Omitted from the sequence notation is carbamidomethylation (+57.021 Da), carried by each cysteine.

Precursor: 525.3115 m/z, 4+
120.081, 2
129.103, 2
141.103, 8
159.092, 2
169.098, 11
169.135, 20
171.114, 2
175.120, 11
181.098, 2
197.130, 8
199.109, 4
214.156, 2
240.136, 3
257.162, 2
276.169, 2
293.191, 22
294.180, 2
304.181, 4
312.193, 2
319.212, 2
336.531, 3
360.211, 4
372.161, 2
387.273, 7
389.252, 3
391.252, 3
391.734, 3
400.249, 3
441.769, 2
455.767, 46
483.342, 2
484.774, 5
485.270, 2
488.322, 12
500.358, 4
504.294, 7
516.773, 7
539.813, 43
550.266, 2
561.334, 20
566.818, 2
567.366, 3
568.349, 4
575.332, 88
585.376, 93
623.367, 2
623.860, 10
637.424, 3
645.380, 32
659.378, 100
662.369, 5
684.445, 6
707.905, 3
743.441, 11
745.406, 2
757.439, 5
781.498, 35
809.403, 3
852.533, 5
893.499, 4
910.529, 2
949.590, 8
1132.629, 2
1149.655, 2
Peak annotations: 175.120: y1 +R; 387.273: y3 +IV; 488.322: y4 +T; 585.376: y5 +P; 293.191: y5 2+; 684.445: y6 +V; 781.498: y7 +P; 391.252: y7 2+; 852.533: y8 +A; 949.590: y9 +P; 400.249: b3 +SRR; 391.734: b7 2+; 910.529: b8 +Q; 455.767: b8 2+; 304.181: b8 3+; 504.294: b9 2+ +P; 336.531: b9 3+; 539.813: b10 2+ +A; 360.211: b10 3+; 1149.655: b11 +A; 575.332: b11 2+; 623.860: b12 2+ +P; 659.378: b13 2+ +A; 707.905: b14 2+ +P; 757.439: b15 2+ +V; 257.162: y2-NH3; 567.366: y5-H2O; 568.349: y5-NH3; 893.499: b8-NH3; 1132.629: b11-NH3; 566.818: b11-NH3 2+; 141.103: PA-CO internal; 169.098: PA internal; 169.135: PV-CO internal; 171.114: PT-CO internal; 181.098: PT-H2O internal; 197.130: PV internal; 199.109: PT internal; 240.136: PAA internal; 312.193: PTI internal
ID: SRRPSVVQPAAPAPVPTIVR
Reliability: 0.99
Modifications: none; Formula: C93H160N30O25; Calculated mass: 2097.2171 Da; Precursor mass error: -0.1 ppm; Intensity explained: 83%; Backbone bonds with an ion: 13 of 19; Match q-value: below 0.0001; Neutral mass: 2097.217 Da

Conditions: The digestion used trypsin. The fragmentation method was HCD, and the measurements were made on Orbitrap Exploris 480.